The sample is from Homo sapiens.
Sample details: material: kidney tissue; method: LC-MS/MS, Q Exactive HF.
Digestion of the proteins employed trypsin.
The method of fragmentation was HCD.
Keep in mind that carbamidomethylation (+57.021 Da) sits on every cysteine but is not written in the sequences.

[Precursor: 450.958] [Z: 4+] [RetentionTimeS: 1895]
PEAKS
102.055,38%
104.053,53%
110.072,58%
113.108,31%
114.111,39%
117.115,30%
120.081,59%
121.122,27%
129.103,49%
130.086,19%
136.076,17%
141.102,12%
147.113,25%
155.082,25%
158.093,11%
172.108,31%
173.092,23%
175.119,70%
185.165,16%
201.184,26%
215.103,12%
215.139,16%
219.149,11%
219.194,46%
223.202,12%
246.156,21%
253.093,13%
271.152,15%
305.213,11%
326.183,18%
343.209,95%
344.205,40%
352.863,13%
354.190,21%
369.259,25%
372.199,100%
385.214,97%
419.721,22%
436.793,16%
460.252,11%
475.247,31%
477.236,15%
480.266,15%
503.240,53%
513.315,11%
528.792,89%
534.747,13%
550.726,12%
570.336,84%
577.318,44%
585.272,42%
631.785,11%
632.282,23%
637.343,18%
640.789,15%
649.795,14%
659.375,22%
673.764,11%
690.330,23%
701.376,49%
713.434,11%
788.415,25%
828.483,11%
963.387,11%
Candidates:
#1 RGGTMETDDHMGGIPAR - 99%
Measured neutral mass: 1799.803 Da
Ion assignments:
102.06: imm E
104.05: imm M
110.07: imm H
158.09: y1-NH3
172.11: y3^2+
175.12: y1
246.16: y2
253.09: int. DH
271.15: b3
326.18: y3-NH3
343.21: y3
344.21: a4
354.19: b4-H2O
372.20: b4
419.72: y8^2+
475.25: a5
477.24: y9^2+
503.24: b5
513.32: y5
534.75: y10^2+
550.73: b10^2+
570.34: y6
585.27: y11^2+
632.28: b6
640.79: y12-H2O^2+
649.80: y12^2+
701.38: y7
963.39: b9